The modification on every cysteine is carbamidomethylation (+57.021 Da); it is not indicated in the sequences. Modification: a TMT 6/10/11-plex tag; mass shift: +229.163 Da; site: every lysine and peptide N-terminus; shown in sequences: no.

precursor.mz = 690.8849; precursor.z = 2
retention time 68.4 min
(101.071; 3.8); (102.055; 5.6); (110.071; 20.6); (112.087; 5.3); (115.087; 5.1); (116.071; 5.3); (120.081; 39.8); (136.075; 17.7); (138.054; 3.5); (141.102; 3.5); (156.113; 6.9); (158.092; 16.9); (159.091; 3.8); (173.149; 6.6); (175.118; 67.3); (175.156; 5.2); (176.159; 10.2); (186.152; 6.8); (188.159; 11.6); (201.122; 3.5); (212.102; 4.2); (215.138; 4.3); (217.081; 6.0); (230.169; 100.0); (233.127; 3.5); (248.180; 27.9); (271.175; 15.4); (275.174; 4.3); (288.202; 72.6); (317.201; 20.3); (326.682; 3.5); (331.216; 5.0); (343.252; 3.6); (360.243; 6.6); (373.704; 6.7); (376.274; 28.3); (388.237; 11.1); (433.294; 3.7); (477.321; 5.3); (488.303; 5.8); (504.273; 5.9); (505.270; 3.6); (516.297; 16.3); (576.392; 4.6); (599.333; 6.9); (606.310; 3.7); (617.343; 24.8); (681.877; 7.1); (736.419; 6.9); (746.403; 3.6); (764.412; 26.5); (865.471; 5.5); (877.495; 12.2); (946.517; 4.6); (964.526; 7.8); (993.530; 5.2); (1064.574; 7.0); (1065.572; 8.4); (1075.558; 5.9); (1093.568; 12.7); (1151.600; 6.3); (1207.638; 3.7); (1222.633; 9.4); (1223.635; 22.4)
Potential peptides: {"SAQTFLSEIR": 0.99}
Elemental formula: C58[13C]4H102N15[15N]O19
Mass error: -4.3 ppm
Bonds covered: 9 of 9
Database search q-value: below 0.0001
Neutral mass: 1379.755 Da
Order not shown by the fragments: none
Fragment matches: 101.071 immonium Q, 102.055 immonium E, 112.087 immonium R-NH3, 120.081 immonium F, 158.092 y1-NH3, 175.118 y1, 201.122 internal-LS, 217.081 internal-SE, 230.169 intact tag, 271.175 y2-NH3, 288.202 y2, 317.201 b1, 360.243 a2, 388.237 b2, 488.303 a3, 504.273 y4, 516.297 b3, 599.333 b4-H2O, 617.343 b4, 681.877 prec-H2O^2, 736.419 a5, 746.403 b5-H2O, 764.412 b5, 865.471 y7, 877.495 b6, 946.517 b7-H2O, 964.526 b7, 993.530 y8, 1064.574 y9, 1065.572 a8, 1075.558 b8-H2O, 1093.568 b8

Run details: In terms of species, the sample is from Mus musculus. The sample: material: CD4+ T cell blasts; extract: streptavidin affinity purification; mixed: p110δ-AviTag vs control pull-down, unstimulated vs TCR-stimulated. Protease: trypsin. MS instrument: Q Exactive Plus | fragmentation: HCD.